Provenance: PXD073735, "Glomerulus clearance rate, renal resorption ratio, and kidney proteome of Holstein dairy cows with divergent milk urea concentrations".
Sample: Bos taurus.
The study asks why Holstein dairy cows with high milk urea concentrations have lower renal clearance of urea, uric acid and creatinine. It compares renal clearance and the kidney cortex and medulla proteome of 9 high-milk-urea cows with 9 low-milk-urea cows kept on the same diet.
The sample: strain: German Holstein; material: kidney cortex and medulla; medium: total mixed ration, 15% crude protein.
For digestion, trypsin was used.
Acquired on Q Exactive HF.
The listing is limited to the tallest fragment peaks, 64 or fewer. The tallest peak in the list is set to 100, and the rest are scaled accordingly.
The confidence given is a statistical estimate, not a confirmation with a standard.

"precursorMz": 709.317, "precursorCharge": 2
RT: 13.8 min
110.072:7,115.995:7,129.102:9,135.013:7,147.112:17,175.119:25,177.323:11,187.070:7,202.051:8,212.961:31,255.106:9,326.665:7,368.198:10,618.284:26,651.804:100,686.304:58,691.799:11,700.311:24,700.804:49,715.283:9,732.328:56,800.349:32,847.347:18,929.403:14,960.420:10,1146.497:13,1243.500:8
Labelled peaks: 175.119 [y1]; 618.284 [y5]; 732.328 [y6]; 847.347 [y7]; 960.420 [y8]; 1146.497 [y10]; 651.804 [y11^2]; 686.304 [b6]; 800.349 [b7]; 929.403 [b8]; 1243.500 [b11]; 255.106 [b2-NH3]; 700.311 [prec-H2O^2]; 700.804 [prec-NH3^2]; 187.070 [int GE]
Leading candidate: DRGELN(deam)NEQGER (secure, 98%)
Molecular formula: C54H88N20O25; Share of listed intensity explained: 77%; Backbone bonds with an ion: 8 of 11; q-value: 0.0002; Source protein: Sodium/potassium-transporting ATPase subunit beta (ATP1B1, G3MWR4); Measured neutral mass: 1416.619 Da; Stretches of unproven order: G3-E4, Q9-E11